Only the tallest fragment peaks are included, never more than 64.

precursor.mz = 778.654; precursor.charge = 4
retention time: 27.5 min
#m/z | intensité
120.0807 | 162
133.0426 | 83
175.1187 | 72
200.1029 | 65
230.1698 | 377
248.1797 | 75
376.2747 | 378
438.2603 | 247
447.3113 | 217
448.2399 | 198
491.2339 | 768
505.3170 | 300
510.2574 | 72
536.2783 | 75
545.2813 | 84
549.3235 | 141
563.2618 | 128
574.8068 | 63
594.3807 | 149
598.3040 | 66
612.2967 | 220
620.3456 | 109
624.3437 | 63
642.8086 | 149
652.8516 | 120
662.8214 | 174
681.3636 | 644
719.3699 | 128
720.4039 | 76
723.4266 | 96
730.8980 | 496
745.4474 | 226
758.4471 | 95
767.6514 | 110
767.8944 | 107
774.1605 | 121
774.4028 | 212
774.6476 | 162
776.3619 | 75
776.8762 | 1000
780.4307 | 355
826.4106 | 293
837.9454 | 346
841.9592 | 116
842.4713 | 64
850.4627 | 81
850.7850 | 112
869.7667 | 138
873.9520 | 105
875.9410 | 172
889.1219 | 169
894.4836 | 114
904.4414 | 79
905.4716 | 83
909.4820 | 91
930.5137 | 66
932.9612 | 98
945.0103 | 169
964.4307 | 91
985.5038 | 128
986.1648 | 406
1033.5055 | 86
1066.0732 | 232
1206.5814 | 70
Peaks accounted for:
- 376.2747: y1
- 505.3170: y2
- 620.3456: y3
- 438.2603: y5 2+
- 574.8068: y8 2+
- 624.3437: y9 2+
- 652.8516: y10 2+
- 681.3636: y11 2+
- 730.8980: y12 2+
- 780.4307: y13 2+
- 837.9454: y14 2+
- 894.4836: y15 2+
- 945.0103: y16 2+
- 1066.0732: y18 2+
- 448.2399: b1
- 563.2618: b2
- 719.3699: b3
- 491.2339: b5 2+
- 612.2967: b7 2+
- 662.8214: b8 2+
- 776.8762: b10 2+
- 826.4106: b11 2+
- 875.9410: b12 2+
- 932.9612: b14 2+
- 869.7667: b21 3+
- 964.4307: b5-NH3
- 774.4028: precursor-NH3 4+
- 120.0807: Imm-F
- 230.1698: intact tag
- 774.6476: precursor-NH3 4+ iso1
Likeliest peptide: [TMT6plex]-W[Dioxidation]DRFDLETLDVVGGVTGDRVDEK[TMT6plex]
Confidence: 90%
Close rivals: none
Monoisotopic mass: 3110.5926 Da
Matched intensity: 68%
Cleavages seen: 17 of 22
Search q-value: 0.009
Stretches of unproven order: F4-D5, L6-E7, T16-D18, R19-V20

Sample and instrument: Sample origin: Qipengyuania flava. The study asks how the cold-seep bacterium Erythrobacter flavus 21-3, which lacks the Sox complex, oxidises thiosulfate and makes zero-valent sulfur. TMT proteomics compared cells grown in 2216E medium with or without 40 mM thiosulfate, harvested at 18 h and 36 h, in three biological replicates. Candidate genes were then tested with knockout mutants. Experimental condition: strain: 21-3; genome: CP032228; material: cells; genotype: wild type; medium: 2216E marine broth in artificial seawater. The digest was prepared with trypsin. The instrument was Q Exactive Plus, and the fragmentation method was HCD.